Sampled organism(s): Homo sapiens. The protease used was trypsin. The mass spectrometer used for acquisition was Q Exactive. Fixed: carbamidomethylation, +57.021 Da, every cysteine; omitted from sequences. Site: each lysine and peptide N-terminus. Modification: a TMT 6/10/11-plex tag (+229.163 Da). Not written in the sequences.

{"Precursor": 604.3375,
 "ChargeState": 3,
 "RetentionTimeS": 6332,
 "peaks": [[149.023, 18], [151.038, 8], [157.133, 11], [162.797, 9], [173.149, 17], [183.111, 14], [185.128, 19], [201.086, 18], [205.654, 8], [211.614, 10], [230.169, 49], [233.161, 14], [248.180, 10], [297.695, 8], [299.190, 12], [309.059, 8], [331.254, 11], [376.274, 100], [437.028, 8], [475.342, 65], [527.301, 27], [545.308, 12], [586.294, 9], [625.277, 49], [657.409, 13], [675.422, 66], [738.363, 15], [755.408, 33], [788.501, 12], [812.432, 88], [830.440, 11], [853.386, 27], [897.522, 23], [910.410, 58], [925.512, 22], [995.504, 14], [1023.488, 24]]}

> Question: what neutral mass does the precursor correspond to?
It is 1809.991 Da, since (m/z − 1.00728) × 3 gives that value.

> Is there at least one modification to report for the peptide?
Yes. Reportable: phosphorylation on S1.

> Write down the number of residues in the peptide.
Residues: 12.

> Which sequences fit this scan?
  S[Phospho]LDLDGIIAEVK, high, 99%

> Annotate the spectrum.
157.133 -> internal IA-CO, 185.128 -> internal IA, 201.086 -> internal AE, 230.169 -> whole tag, 376.274 -> y1+, 475.342 -> y2+, 527.301 -> b3-H3PO4+, 625.277 -> b3+, 657.409 -> y4-H2O+, 675.422 -> y4+, 738.363 -> b4+, 755.408 -> b5-H3PO4+, 788.501 -> y5+, 812.432 -> b6-H3PO4+, 853.386 -> b5+, 910.410 -> b6+, 925.512 -> b7-H3PO4+, 1023.488 -> b7+

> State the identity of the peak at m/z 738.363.
Identity of m/z 738.363: b4+ - the first 4 residues (SLDL), charge 1+.

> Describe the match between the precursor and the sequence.
Error +0.7 ppm vs. calculated m/z 604.3371.

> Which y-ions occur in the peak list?
y1, y2, y4 and y5.